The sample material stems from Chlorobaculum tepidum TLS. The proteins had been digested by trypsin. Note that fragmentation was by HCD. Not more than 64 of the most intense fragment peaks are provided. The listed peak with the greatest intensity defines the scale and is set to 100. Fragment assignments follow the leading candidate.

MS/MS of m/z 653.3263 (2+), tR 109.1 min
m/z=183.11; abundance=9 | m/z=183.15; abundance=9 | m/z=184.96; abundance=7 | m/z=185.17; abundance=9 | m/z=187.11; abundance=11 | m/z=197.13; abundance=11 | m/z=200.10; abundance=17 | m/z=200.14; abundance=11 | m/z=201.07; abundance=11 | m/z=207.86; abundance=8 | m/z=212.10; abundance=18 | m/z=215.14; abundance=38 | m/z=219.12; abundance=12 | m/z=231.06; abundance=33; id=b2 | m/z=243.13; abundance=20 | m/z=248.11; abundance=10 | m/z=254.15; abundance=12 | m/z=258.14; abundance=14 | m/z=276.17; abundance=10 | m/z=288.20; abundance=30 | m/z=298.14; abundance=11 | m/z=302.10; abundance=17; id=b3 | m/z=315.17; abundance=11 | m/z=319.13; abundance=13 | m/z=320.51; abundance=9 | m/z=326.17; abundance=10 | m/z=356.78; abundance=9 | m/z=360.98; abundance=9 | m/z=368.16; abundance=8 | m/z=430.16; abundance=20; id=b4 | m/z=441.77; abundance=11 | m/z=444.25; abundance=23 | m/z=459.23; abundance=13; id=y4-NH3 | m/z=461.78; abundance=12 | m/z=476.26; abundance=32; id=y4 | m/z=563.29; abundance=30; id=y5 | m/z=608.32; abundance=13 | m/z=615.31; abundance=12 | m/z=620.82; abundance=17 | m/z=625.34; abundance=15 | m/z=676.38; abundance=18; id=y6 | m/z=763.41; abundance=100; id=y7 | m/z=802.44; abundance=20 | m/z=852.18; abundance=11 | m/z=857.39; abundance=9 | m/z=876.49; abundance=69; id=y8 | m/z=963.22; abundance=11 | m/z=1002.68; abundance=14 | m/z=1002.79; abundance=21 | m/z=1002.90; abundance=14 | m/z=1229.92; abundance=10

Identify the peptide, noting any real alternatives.
N[Deamidated]DAQISLSPGFR [firm, 98%]

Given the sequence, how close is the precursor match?
Theory gives m/z 653.3253; the error is then +1.5 ppm.

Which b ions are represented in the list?
b2, b3 and b4.

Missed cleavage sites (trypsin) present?
No site was missed.